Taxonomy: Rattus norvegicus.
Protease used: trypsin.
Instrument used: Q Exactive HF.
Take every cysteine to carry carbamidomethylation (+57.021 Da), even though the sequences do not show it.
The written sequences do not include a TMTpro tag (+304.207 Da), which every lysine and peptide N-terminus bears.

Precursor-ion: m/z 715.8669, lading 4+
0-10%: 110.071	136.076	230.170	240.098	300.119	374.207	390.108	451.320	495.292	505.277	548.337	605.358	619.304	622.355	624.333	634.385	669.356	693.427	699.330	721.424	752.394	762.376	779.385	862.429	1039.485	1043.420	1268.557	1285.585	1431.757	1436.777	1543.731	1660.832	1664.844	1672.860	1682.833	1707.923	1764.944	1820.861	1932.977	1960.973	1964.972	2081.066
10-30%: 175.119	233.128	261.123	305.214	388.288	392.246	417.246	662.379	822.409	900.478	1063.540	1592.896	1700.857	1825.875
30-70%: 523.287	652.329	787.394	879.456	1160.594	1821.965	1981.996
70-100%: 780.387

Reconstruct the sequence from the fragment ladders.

Since the precursor at m/z 715.8669 has charge 4+, its neutral mass is 2859.438 Da.

y ions: C-terminus first, starting mass water plus a proton (19.018):
y1 175.119: +156.101 = R
y3 417.246: +242.127 = a gap (could be E + L/I, in either order)
y5 619.304: +202.058 = a gap (could be A + M, or D + S, in either order)
y7 787.394: +168.090 = a gap (could be A + P, in either order)
y8 900.478: +113.084 = L/I
y9 1063.540: +163.062 = Y
y10 1160.594: +97.054 = P
y11 1592.896: +432.302 = K(+304.21)
y12 1707.923: +115.027 = D
y13 1764.944: +57.021 = G
y14 1821.965: +57.021 = G
y15 1981.996: +160.031 = C(+57.02)
y16 2081.066: +99.070 = V
Gap from the last y ion to MH+: 779.38 = a stretch that the mass alone does not identify

b-ion ladder, read starting at the N-terminus, from a single proton (1.007):
b1 392.246: +391.239 = S with the terminal +304.21
b2 523.287: +131.041 = M
b3 652.329: +129.042 = E
b4 780.387: +128.058 = Q
b5 879.456: +99.069 = V
b6 1039.485: +160.029 = C(+57.02)
b(n) 1268.557: +229.072 = a gap (could be D + N, in either order)
b(n) 1700.857: +432.300 = K(+304.21)
b(n) 1960.973: +260.116 = a gap (could be L/I + M(+15.99), or P + Y, in either order)

Together the steps give SMEQVCGGDKPYL(168.090 Da)(202.058 Da)(242.127 Da)R, with each open stretch written as its mass. L = Leu or Ile.

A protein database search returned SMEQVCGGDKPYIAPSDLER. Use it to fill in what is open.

Gap 168.090 -> AP (168.090)
Gap 202.058 -> SD (202.059)
Gap 242.127 -> LE (242.127)
Whole peptide: calculated 2859.439 Da, measured 2859.438.

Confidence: high
Ions assigned: 780.387: b4; 652.329: b3; 1160.594: y10; 1981.996: y15; 787.394: y7; 523.287: b2; 879.456: b5; 1821.965: y14; 1700.857: b10; 900.478: y8; 1592.896: y11; 662.379: int(GGDK); 305.214: intact tag; 417.246: y3; 261.123: int(PY); 392.246: b1; 233.128: int(PY-28); 1063.540: y9; 175.119: y1; 1764.944: y13; 2081.066: y16; 752.394: a4; 1268.557: b9; 619.304: y5; 1672.860: a10; 624.333: a3; 605.358: int(GDK); 1964.972: y15-17; 374.207: int(PYI); 390.108: int(CGGD); 1960.973: b12; 1707.923: y12; 699.330: y6-17; 1682.833: b10-18; 505.277: b2-18; 862.429: b5-17; 548.337: int(DK); 136.076: imm Y; 762.376: b4-18; 495.292: a2; 1932.977: a12; 1039.485: b6; 300.119: int(PSD); 693.427: int(KPY)